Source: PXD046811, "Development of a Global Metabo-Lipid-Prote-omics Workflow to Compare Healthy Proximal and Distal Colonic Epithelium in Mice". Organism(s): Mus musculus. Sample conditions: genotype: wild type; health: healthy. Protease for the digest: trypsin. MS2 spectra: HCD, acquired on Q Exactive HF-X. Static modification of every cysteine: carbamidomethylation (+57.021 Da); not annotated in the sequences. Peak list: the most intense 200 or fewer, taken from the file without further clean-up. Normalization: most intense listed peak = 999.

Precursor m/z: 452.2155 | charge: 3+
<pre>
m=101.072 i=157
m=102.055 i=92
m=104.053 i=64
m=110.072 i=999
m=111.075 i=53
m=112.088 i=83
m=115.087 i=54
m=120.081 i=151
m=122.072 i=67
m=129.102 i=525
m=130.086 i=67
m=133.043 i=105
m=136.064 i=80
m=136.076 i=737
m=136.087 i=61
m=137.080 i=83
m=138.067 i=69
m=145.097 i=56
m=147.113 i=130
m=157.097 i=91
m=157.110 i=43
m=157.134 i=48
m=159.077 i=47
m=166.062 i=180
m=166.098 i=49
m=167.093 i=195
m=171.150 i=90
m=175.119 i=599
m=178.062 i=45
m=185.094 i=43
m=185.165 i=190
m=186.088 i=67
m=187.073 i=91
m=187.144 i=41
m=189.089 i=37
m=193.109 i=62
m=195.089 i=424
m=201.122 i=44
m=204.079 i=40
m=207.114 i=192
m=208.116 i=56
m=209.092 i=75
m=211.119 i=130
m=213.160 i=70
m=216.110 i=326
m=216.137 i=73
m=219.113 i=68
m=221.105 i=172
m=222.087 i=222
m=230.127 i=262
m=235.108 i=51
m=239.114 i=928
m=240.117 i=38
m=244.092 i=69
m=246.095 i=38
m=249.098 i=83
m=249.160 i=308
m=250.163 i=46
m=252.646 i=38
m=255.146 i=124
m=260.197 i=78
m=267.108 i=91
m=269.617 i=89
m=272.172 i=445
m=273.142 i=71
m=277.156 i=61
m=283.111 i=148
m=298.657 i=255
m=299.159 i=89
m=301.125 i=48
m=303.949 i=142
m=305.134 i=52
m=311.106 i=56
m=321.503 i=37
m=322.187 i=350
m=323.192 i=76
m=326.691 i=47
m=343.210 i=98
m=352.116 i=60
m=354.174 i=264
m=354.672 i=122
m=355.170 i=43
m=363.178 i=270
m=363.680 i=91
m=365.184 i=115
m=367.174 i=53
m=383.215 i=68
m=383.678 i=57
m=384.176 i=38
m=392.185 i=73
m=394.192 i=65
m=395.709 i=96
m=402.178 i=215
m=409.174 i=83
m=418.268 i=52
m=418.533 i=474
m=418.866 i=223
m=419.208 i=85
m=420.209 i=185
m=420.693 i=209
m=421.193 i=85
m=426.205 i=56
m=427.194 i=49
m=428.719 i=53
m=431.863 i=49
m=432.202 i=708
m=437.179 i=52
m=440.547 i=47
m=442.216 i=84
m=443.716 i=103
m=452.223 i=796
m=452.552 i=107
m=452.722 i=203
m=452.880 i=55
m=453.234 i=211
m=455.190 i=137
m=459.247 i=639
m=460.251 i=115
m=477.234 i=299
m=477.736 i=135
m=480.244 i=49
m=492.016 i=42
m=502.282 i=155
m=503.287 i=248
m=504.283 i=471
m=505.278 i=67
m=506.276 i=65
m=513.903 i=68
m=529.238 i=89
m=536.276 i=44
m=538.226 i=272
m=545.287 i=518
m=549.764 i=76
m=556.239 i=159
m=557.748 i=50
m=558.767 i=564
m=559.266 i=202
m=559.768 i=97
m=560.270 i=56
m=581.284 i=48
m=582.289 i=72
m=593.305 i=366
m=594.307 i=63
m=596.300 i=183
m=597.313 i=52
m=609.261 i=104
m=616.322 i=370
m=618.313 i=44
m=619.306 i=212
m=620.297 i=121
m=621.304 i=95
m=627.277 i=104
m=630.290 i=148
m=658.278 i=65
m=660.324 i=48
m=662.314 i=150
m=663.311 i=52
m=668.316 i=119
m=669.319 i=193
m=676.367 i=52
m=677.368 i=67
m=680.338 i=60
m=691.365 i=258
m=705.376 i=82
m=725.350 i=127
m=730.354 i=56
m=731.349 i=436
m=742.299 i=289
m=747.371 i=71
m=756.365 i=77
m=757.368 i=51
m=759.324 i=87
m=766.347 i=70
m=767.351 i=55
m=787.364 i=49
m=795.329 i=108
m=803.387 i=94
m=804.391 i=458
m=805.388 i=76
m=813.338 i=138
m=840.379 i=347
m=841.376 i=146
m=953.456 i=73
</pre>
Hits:
1. THYLDEHHFR	near certain, 99%
Monoisotopic mass: 1353.6214 Da
Precursor error: +2.4 ppm
Share of listed intensity explained: 38%
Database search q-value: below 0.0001
Residues the ladder does not order: none
Fragment assignments: 175.119 (y1); 322.187 (y2); 459.247 (y3); 230.127 (y3++); 596.300 (y4); 298.657 (y4++); 725.350 (y5); 363.178 (y5++); 840.379 (y6); 420.693 (y6++); 953.456 (y7); 477.234 (y7++); 558.767 (y8++); 418.533 (y9+++); 239.114 (b2); 402.178 (b3); 630.290 (b5); 759.324 (b6); 157.110 (y1-H2O); 442.216 (y3-NH3); 354.174 (y5-H2O++); 549.764 (y8-H2O++); 221.105 (b2-H2O); 211.119 (a2); 392.185 (internal YLD); 529.238 (internal HYLD); 102.055 (imm. E); 110.072 (imm. H); 112.088 (imm. R-NH3); 120.081 (imm. F); 136.076 (imm. Y); 111.075 (imm. H isotope); 137.080 (imm. Y isotope); 240.117 (b2 isotope); 299.159 (y4++ isotope); 323.192 (y2 isotope); 354.672 (y5-H2O++ isotope); 355.170 (y5-H2O++ 2nd isotope); 363.680 (y5++ isotope); 418.866 (y9+++ isotope); 421.193 (y6++ isotope); 460.251 (y3 isotope); 477.736 (y7++ isotope); 559.266 (y8++ isotope); 559.768 (y8++ 2nd isotope); 560.270 (y8++ 3rd isotope); 841.376 (y6 isotope)
Looks chimeric with: HTSETADALCPR (3+, m/z 453.21): 272.172 (y2); 432.202 (y3); 455.190 (b4); 545.287 (y4); 556.239 (b5); 616.322 (y5); 627.277 (b6); 731.349 (y6); 742.299 (b7); 813.338 (b8)